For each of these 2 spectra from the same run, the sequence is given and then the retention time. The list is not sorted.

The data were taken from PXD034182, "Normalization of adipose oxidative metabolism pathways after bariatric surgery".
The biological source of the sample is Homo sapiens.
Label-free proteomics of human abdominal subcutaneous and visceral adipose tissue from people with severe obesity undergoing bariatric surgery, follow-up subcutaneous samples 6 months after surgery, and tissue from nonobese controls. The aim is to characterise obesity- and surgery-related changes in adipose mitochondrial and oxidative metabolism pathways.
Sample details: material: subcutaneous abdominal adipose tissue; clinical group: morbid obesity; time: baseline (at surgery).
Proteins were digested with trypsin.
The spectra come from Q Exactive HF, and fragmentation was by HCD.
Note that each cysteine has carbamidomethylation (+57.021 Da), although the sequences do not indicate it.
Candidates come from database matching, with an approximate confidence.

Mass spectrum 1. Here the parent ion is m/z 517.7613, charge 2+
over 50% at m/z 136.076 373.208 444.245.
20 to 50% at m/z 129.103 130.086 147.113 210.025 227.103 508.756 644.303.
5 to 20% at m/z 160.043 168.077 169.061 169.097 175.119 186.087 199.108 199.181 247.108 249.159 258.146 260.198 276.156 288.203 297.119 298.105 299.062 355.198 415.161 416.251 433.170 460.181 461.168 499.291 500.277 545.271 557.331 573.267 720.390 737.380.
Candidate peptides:
1. QGEYIAPEK	near certain, 99%
Peak labels: y1 at 147.113 | y2 at 276.156 | y3 at 373.208 | y4 at 444.245 | y5 at 557.331 | y6 at 720.390 | b2 at 186.087 | y1-H2O at 129.103 | y1-NH3 at 130.086 | y2-H2O at 258.146 | y3-H2O at 355.198 | b2-H2O at 168.077 | b2-NH3 at 169.061 | b3-H2O at 297.119 | b3-NH3 at 298.105 | b4-H2O at 460.181 | b4-NH3 at 461.168 | b5-H2O at 573.267 | b6-H2O at 644.303 | precursor-H2O(2+) at 508.756 | AP internal at 169.097 | PE-CO internal at 199.108 | PE internal at 227.103 | imm Y at 136.076
Eluted at 20.1 min

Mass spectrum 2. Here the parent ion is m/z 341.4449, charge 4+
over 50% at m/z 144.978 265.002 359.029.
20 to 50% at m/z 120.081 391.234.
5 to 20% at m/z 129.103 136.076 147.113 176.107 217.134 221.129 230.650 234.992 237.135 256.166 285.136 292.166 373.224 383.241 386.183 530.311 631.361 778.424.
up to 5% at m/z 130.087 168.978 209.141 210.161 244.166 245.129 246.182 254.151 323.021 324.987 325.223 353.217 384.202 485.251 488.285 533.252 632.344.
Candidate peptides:
1. YKVPPFTFHVK	near certain, 99%
Peak labels: y1 at 147.113 | y2 at 246.182 | y3 at 383.241 | y4 at 530.311 | y5 at 631.361 | y6 at 778.424 | b2 at 292.166 | b3 at 391.234 | b4 at 488.285 | y1-H2O at 129.103 | y1-NH3 at 130.087 | b3-H2O at 373.224 | KVP internal at 325.223 | FHV internal at 384.202 | TFH internal at 386.183 | TFHV internal at 485.251 | FTFH internal at 533.252 | imm F at 120.081 | imm Y at 136.076
Eluted at 53.9 min